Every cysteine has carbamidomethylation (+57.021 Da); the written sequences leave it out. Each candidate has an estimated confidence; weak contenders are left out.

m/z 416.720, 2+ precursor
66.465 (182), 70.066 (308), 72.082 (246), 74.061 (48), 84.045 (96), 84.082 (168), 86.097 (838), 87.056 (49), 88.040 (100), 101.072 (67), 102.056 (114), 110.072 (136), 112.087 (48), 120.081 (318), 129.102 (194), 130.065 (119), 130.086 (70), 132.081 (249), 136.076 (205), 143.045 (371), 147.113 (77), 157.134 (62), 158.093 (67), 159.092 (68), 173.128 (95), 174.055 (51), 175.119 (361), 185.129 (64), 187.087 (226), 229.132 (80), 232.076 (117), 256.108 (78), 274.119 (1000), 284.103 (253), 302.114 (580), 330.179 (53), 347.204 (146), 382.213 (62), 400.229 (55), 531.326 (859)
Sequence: DWIATAR (0.65); or none of these (0.35)
Measured neutral mass: 831.425 Da
Matched peaks:
175.119: y1
347.204: y3
531.326: y5
302.114: b2
158.093: y1-NH3
229.132: y2-NH3
330.179: y3-NH3
400.229: y4-H2O
284.103: b2-H2O
88.040: a1
274.119: a2
157.134: internal IA-CO
185.129: internal IA
74.061: imm T
86.097: imm L/I
112.087: imm R-NH3
159.092: imm W

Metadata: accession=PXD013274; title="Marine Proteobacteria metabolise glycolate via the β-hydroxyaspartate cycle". The sample was sourced from Paracoccus denitrificans PD1222. The sample: strain: PD1222; material: cells; time: mid-exponential phase; extract: SDS lysate, tryptic peptides (SP3). Protease: trypsin. Spectrometer: Q Exactive.